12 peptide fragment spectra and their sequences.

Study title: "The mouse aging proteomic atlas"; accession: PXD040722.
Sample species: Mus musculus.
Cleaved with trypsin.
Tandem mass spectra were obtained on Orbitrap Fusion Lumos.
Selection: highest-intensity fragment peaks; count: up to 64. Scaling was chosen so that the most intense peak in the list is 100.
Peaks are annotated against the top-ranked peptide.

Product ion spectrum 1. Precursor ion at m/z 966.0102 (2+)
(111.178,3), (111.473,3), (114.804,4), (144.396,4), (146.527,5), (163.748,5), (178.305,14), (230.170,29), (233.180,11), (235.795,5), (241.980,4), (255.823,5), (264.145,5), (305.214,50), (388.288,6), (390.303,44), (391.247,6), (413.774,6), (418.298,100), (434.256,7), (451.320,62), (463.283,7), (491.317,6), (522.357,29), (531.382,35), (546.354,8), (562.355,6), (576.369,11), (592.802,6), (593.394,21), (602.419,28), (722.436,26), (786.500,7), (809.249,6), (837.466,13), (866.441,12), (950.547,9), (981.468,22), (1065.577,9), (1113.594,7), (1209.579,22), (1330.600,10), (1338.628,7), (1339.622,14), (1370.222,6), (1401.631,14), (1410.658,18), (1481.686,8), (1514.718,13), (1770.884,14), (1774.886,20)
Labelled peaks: [(451.320, "y1"), (522.357, "y2"), (593.394, "y3"), (722.436, "y4"), (837.466, "y5"), (950.547, "y6"), (1065.577, "y7"), (418.298, "b1"), (531.382, "b2"), (602.419, "b3"), (866.441, "b5"), (981.468, "b6"), (1209.579, "b8"), (1338.628, "b9"), (576.369, "y3-NH3"), (390.303, "a1"), (305.214, "tag ion")]
Interpretation: [+304.2071]-ILAC[+45.9877]DDLDEAAK[+304.2071] (90%)

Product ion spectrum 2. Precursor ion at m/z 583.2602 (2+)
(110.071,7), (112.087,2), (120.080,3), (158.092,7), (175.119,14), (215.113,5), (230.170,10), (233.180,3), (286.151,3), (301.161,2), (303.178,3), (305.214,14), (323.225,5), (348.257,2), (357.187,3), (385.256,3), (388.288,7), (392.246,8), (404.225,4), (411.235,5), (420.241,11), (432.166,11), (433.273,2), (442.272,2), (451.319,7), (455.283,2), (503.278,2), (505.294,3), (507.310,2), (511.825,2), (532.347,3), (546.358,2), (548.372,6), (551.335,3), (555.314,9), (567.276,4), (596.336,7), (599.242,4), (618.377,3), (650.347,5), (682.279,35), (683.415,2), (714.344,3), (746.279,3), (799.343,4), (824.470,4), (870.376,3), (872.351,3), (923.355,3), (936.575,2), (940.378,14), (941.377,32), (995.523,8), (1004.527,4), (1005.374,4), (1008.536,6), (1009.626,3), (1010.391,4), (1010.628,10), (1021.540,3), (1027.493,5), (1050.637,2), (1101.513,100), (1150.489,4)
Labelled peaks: [(175.119, "y1"), (303.178, "y3"), (599.242, "y5"), (746.279, "y6"), (420.241, "b1"), (567.276, "b2"), (714.344, "b3"), (158.092, "y1-NH3"), (215.113, "y2-NH3"), (286.151, "y3-NH3"), (682.279, "y6-CH4SO"), (503.278, "b2-CH4SO"), (650.347, "b3-CH4SO"), (799.343, "b4-CH4SO"), (870.376, "b5-CH4SO"), (392.246, "a1"), (112.087, "imm R-NH3"), (120.080, "imm F"), (305.214, "tag ion")]
Interpretation: [+304.2071]-DM[+15.9949]FC[+45.9877]AGR (90%)

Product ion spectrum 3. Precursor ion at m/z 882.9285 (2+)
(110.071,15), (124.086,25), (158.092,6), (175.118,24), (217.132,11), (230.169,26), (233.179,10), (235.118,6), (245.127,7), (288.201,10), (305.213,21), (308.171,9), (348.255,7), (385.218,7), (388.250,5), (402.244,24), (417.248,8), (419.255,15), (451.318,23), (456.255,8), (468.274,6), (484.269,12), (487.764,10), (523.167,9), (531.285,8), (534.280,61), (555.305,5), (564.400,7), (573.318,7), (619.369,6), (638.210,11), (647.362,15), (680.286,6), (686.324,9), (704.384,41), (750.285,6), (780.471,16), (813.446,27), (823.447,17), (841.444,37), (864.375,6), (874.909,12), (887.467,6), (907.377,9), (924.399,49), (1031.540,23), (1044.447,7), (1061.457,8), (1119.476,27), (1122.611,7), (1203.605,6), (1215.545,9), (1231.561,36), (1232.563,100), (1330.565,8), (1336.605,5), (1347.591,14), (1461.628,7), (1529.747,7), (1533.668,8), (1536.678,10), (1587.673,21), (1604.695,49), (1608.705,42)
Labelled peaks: [(175.118, "y1"), (288.201, "y2"), (402.244, "y3"), (531.285, "y4"), (680.286, "y5"), (924.399, "y7"), (1061.457, "y8"), (1231.561, "y10"), (419.255, "b1"), (534.280, "b2"), (647.362, "b3"), (704.384, "b4"), (841.444, "b5"), (158.092, "y1-NH3"), (385.218, "y3-NH3"), (907.377, "y7-NH3"), (619.369, "a3"), (813.446, "a5"), (308.171, "internal-LGH"), (523.167, "internal-PFC[+45.9877]E"), (750.285, "internal-PFC[+45.9877]ENL"), (110.071, "imm H"), (305.213, "tag ion")]
Interpretation: [+304.2071]-NDLGHPFC[+45.9877]ENLR (90%)

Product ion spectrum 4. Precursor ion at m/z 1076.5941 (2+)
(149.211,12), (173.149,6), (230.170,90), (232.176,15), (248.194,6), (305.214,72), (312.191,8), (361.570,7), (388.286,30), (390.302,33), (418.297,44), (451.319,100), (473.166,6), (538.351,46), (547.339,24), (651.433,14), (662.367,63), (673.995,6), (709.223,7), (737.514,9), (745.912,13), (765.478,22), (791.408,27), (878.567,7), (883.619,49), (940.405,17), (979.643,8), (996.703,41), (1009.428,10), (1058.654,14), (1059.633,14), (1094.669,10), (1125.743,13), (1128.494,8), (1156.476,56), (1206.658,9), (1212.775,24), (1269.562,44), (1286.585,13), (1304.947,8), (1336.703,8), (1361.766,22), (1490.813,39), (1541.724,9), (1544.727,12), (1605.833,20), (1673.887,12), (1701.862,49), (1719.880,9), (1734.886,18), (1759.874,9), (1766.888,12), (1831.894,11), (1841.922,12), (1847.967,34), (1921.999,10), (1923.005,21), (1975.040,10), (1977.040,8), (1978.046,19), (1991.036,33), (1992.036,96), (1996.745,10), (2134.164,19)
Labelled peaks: [(451.319, "y1"), (883.619, "y2"), (996.703, "y3"), (1125.743, "y4"), (1212.775, "y5"), (1361.766, "y6"), (1490.813, "y7"), (745.912, "y7^2"), (1605.833, "y8"), (1734.886, "y9"), (418.297, "b1"), (547.339, "b2"), (662.367, "b3"), (791.408, "b4"), (940.405, "b5"), (1156.476, "b7"), (1269.562, "b8"), (1701.862, "b9"), (1009.428, "b6-H2O"), (390.302, "a1"), (305.214, "tag ion")]
Interpretation: [+304.2071]-LEDEC[+45.9877]SELK[+304.2071]K[+304.2071] (90%)

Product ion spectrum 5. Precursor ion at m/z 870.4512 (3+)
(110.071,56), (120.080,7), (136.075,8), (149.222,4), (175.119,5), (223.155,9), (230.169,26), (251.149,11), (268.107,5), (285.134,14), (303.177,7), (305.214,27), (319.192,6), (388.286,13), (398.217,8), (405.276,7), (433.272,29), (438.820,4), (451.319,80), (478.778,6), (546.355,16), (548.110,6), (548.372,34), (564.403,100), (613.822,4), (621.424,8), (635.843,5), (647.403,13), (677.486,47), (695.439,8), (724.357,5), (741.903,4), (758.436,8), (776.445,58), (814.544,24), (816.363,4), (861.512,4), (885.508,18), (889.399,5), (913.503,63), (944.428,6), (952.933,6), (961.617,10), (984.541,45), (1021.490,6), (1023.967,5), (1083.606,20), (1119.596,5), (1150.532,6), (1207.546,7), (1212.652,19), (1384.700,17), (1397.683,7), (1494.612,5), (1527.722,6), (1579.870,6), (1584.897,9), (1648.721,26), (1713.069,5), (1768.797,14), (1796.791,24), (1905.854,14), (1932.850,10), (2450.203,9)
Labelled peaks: [(451.319, "y1"), (564.403, "y2"), (677.486, "y3"), (814.544, "y4"), (961.617, "y5"), (1397.683, "y9"), (433.272, "b1"), (546.355, "b2"), (647.403, "b3"), (776.445, "b4"), (913.503, "b5"), (984.541, "b6"), (1083.606, "b7"), (1212.652, "b8"), (1384.700, "b10"), (1648.721, "b12"), (1932.850, "b14"), (758.436, "b4-H2O"), (889.399, "b13-H2O^2"), (405.276, "a1"), (885.508, "a5"), (223.155, "internal-HI-CO"), (251.149, "internal-HI"), (285.134, "internal-FH"), (398.217, "internal-FHI"), (110.071, "imm H"), (120.080, "imm F"), (305.214, "tag ion")]
Interpretation: [+304.2071]-QLTEHAVEGDC[+45.9877]DFHILK[+304.2071] (90%)

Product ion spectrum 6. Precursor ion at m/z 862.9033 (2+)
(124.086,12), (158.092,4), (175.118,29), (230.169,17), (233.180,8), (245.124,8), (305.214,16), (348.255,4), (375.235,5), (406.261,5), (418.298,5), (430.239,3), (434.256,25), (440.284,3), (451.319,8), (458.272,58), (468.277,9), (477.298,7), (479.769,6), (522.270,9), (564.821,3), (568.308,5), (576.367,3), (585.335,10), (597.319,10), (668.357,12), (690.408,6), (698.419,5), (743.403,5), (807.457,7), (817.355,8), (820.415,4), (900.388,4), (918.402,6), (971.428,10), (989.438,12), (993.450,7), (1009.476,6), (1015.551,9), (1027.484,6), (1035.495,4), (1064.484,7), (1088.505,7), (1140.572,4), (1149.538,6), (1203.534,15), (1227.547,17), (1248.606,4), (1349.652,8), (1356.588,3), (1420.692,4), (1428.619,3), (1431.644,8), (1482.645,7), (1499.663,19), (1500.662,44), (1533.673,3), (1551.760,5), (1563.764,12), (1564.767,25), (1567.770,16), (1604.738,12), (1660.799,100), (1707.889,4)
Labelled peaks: [(175.118, "y1"), (375.235, "y3"), (522.270, "y4"), (434.256, "b1"), (597.319, "b2"), (668.357, "b3"), (817.355, "b4"), (918.402, "b5"), (989.438, "b6"), (1088.505, "b7"), (1203.534, "b8"), (158.092, "y1-NH3"), (245.124, "y2-NH3"), (458.272, "y4-CH4SO"), (743.403, "y7-CH4SO"), (993.450, "y9-CH4SO"), (1064.484, "y10-CH4SO"), (1227.547, "y11-CH4SO"), (900.388, "b5-H2O"), (971.428, "b6-H2O"), (406.261, "a1"), (305.214, "tag ion")]
Interpretation: [+304.2071]-EYAC[+45.9877]TAVDM[+15.9949]ISR (90%)

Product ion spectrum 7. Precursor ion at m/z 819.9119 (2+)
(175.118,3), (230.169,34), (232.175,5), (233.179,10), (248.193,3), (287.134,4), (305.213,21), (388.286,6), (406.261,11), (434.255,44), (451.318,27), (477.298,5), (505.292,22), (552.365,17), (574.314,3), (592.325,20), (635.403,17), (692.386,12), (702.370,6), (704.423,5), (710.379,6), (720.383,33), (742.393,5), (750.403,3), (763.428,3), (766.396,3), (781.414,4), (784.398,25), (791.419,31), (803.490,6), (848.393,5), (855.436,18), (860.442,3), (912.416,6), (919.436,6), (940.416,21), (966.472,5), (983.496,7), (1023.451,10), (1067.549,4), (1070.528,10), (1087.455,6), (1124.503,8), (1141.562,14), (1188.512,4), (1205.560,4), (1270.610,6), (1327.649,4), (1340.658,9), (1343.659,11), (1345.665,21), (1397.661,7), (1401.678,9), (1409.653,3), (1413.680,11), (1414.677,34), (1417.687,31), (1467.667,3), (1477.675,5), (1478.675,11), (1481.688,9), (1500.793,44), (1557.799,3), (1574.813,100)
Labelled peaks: [(451.318, "y1"), (552.365, "y2"), (848.393, "y4"), (919.436, "y5"), (1205.560, "y8"), (434.255, "b1"), (505.292, "b2"), (592.325, "b3"), (720.383, "b4"), (791.419, "b5"), (940.416, "b6"), (1087.455, "b7"), (635.403, "y3-CH4SO"), (784.398, "y4-CH4SO"), (855.436, "y5-CH4SO"), (983.496, "y6-CH4SO"), (1070.528, "y7-CH4SO"), (1141.562, "y8-CH4SO"), (574.314, "b3-H2O"), (702.370, "b4-H2O"), (1023.451, "b7-CH4SO"), (1124.503, "b8-CH4SO"), (406.261, "a1"), (477.298, "a2"), (692.386, "a4"), (763.428, "a5"), (912.416, "a6"), (287.134, "internal-ASQ"), (305.213, "tag ion")]
Interpretation: [+304.2071]-EASQAC[+45.9877]M[+15.9949]TK[+304.2071] (90%)

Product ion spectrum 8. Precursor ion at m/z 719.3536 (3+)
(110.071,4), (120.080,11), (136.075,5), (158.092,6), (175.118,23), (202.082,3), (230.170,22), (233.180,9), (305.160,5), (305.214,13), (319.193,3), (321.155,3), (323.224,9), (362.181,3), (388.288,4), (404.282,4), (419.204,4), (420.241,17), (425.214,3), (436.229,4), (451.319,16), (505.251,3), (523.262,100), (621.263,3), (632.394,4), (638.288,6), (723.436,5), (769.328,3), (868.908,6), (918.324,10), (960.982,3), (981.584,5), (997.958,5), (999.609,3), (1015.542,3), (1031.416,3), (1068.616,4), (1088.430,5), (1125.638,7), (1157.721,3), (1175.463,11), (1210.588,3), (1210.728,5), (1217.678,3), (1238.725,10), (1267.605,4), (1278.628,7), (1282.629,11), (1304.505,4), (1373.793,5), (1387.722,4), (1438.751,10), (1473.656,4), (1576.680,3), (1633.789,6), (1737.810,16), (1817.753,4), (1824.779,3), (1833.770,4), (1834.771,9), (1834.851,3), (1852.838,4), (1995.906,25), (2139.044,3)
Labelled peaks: [(175.118, "y1"), (436.229, "y4"), (523.262, "y5"), (638.288, "y6"), (769.328, "y7"), (918.324, "y8"), (1031.416, "y9"), (1088.430, "y10"), (1175.463, "y11"), (1304.505, "y12"), (868.908, "y13^2"), (420.241, "b1"), (981.584, "b3"), (1068.616, "b4"), (1125.638, "b5"), (1238.725, "b6"), (1387.722, "b7"), (1633.789, "b9"), (1834.851, "b12"), (158.092, "y1-NH3"), (305.160, "y2-NH3"), (362.181, "y3-NH3"), (419.204, "y4-NH3"), (505.251, "y5-H2O"), (621.263, "y6-NH3"), (1210.728, "a6"), (202.082, "internal-SGG"), (120.080, "imm F"), (305.214, "tag ion")]
Interpretation: [+304.2071]-DK[+304.2071]ESGIC[+45.9877]MDSGGFR (90%)

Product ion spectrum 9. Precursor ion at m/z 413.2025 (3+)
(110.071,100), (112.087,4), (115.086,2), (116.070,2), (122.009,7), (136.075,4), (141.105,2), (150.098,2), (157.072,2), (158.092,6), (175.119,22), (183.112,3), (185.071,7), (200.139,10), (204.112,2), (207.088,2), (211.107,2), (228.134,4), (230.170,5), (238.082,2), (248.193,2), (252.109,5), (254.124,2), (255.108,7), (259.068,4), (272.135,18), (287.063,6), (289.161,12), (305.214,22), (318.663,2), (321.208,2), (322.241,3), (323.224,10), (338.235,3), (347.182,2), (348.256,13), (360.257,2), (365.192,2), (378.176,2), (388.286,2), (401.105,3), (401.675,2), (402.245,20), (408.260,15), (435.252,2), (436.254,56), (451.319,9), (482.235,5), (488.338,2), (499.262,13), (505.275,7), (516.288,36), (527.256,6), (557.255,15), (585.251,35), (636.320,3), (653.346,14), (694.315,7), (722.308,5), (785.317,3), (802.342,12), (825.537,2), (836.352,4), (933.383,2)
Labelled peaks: [(175.119, "y1"), (289.161, "y2"), (402.245, "y3"), (516.288, "y4"), (653.346, "y5"), (802.342, "y6"), (401.675, "y6^2"), (436.254, "b1"), (585.251, "b2"), (722.308, "b3"), (836.352, "b4"), (158.092, "y1-NH3"), (272.135, "y2-NH3"), (499.262, "y4-NH3"), (636.320, "y5-NH3"), (318.663, "y5-NH3^2"), (785.317, "y6-NH3"), (408.260, "a1"), (557.255, "a2"), (694.315, "a3"), (200.139, "internal-NI-CO"), (228.134, "internal-NI"), (252.109, "internal-HN"), (259.068, "internal-C[+45.9877]H-CO"), (287.063, "internal-C[+45.9877]H"), (365.192, "internal-HNI"), (401.105, "internal-C[+45.9877]HN"), (110.071, "imm H"), (112.087, "imm R-NH3"), (305.214, "tag ion")]
Interpretation: [+304.2071]-MC[+45.9877]HNINR (90%)

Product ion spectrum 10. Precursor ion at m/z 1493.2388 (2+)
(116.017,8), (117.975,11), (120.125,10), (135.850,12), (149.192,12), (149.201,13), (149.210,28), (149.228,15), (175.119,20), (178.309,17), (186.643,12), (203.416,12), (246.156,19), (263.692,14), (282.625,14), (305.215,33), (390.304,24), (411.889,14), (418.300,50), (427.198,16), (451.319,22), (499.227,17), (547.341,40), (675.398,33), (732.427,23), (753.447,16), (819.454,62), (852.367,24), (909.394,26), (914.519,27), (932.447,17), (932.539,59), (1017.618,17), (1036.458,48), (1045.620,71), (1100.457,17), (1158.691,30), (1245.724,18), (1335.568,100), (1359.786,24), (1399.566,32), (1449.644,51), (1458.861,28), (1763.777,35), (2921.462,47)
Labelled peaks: [(175.119, "y1"), (246.156, "y2"), (852.367, "y7"), (1100.457, "y9"), (1399.566, "y12"), (418.300, "b1"), (547.341, "b2"), (675.398, "b3"), (732.427, "b4"), (819.454, "b5"), (932.539, "b6"), (1045.620, "b7"), (1158.691, "b8"), (1245.724, "b9"), (1359.786, "b10"), (1458.861, "b11"), (1036.458, "y9-CH4SO"), (1335.568, "y12-CH4SO"), (1763.777, "y16-CH4SO"), (914.519, "b6-H2O"), (390.304, "a1"), (305.215, "tag ion")]
Interpretation: [+304.2071]-IEQGSLILSNVQPSDTM[+15.9949]VTQC[+45.9877]EAR (90%)

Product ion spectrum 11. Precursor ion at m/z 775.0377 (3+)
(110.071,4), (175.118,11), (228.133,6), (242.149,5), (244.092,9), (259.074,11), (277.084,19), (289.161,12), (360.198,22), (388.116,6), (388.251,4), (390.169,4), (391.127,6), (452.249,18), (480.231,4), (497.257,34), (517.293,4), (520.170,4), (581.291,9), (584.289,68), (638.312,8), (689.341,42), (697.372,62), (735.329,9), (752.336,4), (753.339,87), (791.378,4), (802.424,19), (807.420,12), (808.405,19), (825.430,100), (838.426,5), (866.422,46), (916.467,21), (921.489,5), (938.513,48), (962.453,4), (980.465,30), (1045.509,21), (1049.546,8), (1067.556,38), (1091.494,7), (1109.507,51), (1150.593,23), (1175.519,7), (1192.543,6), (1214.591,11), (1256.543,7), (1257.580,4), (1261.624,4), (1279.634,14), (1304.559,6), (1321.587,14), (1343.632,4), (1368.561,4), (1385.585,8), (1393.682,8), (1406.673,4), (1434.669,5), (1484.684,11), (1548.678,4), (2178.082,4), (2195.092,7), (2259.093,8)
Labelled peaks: [(175.118, "y1"), (289.161, "y2"), (360.198, "y3"), (497.257, "y4"), (584.289, "y5"), (697.372, "y6"), (825.430, "y7"), (938.513, "y8"), (1067.556, "y9"), (1214.591, "y10"), (1343.632, "y11"), (452.249, "b1"), (581.291, "b2"), (638.312, "b3"), (753.339, "b4"), (866.422, "b5"), (980.465, "b6"), (1109.507, "b7"), (1256.543, "b8"), (1385.585, "b9"), (480.231, "y4-NH3"), (807.420, "y7-H2O"), (808.405, "y7-NH3"), (921.489, "y8-NH3"), (1049.546, "y9-H2O"), (1150.593, "y10-CH4SO"), (1279.634, "y11-CH4SO"), (1393.682, "y12-CH4SO"), (517.293, "b2-CH4SO"), (689.341, "b4-CH4SO"), (735.329, "b4-H2O"), (802.424, "b5-CH4SO"), (916.467, "b6-CH4SO"), (962.453, "b6-H2O"), (1045.509, "b7-CH4SO"), (1091.494, "b7-H2O"), (1192.543, "b8-CH4SO"), (1321.587, "b9-CH4SO"), (1368.561, "b9-NH3"), (1434.669, "b10-CH4SO"), (838.426, "a5"), (228.133, "internal-LN"), (242.149, "internal-IQ"), (244.092, "internal-NE"), (259.074, "internal-EM[+15.9949]-H2O"), (277.084, "internal-EM[+15.9949]"), (390.169, "internal-M[+15.9949]EI"), (391.127, "internal-NEM[+15.9949]"), (520.170, "internal-NEM[+15.9949]E"), (110.071, "imm H")]
Interpretation: [+304.2071]-M[+15.9949]EGDLNEM[+15.9949]EIQLSHANR (99%)

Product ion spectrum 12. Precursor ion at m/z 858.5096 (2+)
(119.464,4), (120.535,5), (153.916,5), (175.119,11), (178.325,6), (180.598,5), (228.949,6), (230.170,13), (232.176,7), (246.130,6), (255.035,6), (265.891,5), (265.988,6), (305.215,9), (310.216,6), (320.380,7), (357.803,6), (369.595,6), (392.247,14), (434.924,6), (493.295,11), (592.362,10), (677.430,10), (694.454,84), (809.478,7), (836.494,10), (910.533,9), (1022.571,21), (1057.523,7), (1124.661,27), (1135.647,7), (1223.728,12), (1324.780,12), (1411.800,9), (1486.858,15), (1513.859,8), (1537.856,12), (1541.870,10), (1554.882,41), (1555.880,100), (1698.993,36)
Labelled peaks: [(175.119, "y1"), (694.454, "y3"), (809.478, "y4"), (910.533, "y5"), (1124.661, "y7"), (1223.728, "y8"), (1324.780, "y9"), (392.247, "b1"), (493.295, "b2"), (592.362, "b3"), (1022.571, "b7"), (677.430, "y3-NH3"), (305.215, "tag ion")]
Interpretation: [+304.2071]-STVTITDSK[+304.2071]R (99%)